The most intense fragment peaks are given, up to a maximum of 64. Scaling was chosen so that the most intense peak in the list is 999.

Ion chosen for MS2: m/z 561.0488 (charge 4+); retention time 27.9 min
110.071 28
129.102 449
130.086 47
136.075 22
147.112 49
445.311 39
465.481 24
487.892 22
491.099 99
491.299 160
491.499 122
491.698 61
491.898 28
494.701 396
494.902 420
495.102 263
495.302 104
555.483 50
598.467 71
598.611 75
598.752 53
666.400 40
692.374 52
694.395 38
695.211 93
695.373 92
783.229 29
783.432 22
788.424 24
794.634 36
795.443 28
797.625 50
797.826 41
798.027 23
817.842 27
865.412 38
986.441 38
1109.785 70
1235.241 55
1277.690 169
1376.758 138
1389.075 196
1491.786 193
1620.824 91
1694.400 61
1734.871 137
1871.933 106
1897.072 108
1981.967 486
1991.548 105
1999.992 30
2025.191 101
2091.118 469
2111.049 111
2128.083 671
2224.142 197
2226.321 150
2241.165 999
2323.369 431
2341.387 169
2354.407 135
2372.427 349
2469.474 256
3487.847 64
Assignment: IKQHNEDVLEYKRRNGLE, very likely
Calculated mass: 2240.1662 Da
Mass error: -0.0 ppm
Share of listed intensity explained: 35%
Bond coverage: 8 of 17
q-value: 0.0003
Measured neutral mass: 2240.166 Da
Stretches of unproven order: L9-E18
Peak labels: p 2241.165; y17 2128.083; y16-18 1981.967; y12 1491.786; y10 1277.690; y11 1376.758; y14 1734.871; y17-17 2111.049; y15 1871.933; y13 1620.824; b7 865.412; y16 1999.992; imm(H) 110.071; imm(Y) 136.075

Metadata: Taxon: Bos taurus. There was no protease digestion in this experiment.